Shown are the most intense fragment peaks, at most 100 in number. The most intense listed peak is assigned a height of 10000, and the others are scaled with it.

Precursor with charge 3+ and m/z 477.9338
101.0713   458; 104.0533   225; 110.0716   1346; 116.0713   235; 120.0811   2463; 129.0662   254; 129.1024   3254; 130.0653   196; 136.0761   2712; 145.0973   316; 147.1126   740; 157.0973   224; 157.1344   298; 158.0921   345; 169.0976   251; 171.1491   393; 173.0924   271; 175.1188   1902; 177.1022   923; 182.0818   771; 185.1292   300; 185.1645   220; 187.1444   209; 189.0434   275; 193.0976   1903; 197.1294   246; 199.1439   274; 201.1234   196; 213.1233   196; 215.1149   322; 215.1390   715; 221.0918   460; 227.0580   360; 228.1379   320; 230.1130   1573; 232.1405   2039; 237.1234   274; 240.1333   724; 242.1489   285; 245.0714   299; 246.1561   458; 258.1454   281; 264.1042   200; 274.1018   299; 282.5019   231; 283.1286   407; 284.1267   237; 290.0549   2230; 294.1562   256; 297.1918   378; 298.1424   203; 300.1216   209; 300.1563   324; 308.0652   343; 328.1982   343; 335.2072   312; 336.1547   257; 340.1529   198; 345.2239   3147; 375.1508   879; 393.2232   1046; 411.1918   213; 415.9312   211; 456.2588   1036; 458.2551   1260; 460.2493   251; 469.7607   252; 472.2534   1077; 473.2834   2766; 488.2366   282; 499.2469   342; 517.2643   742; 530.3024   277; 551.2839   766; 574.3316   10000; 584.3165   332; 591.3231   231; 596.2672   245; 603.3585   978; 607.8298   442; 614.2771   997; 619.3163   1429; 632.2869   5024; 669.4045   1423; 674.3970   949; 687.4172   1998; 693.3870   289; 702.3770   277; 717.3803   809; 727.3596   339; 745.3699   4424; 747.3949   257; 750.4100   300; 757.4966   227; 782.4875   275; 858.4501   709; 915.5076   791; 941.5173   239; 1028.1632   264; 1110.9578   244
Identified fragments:
175.1188,y1
232.1405,y2
345.2239,y3
473.2834,y4
574.3316,y5
687.4172,y6
258.1454,b2
517.2643,b5
632.2869,b6
745.3699,b7
858.4501,b8
158.0921,y1-NH3
215.1149,y2-NH3
328.1982,y3-NH3
456.2588,y4-NH3
669.4045,y6-H2O
335.2072,y6-H2O++
782.4875,y7-H2O
240.1333,b2-H2O
499.2469,b5-H2O
614.2771,b6-H2O
727.3596,b7-H2O
717.3803,a7
472.2534,p-NH3+++
187.1444,internal LT-CO
197.1294,internal LT-H2O
215.1390,internal LT
230.1130,internal TQ
242.1489,internal QI
274.1018,internal SAD
300.1563,internal ADI
375.1508,internal TSAD
101.0713,immonium Q
Peptide: KETSADILTQIGR, very high
Mods: none
Molecular formula: C60H106N18O22
Mass error: +4.6 ppm
Matched intensity: 55%
Bond coverage: 9 of 12
Species: Mus musculus
Precursor neutral mass: 1430.780 Da
Order not shown by the fragments: K1-E2, T3-A5

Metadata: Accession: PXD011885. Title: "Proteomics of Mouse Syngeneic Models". organism=Mus musculus. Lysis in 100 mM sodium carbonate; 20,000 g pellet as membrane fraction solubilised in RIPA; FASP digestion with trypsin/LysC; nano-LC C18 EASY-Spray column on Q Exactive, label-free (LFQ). The sample: strain: LLCsr; tumor type: lung cancer; extract: membrane-enriched fraction. The sample was digested using trypsin. Measured on Q Exactive (HCD).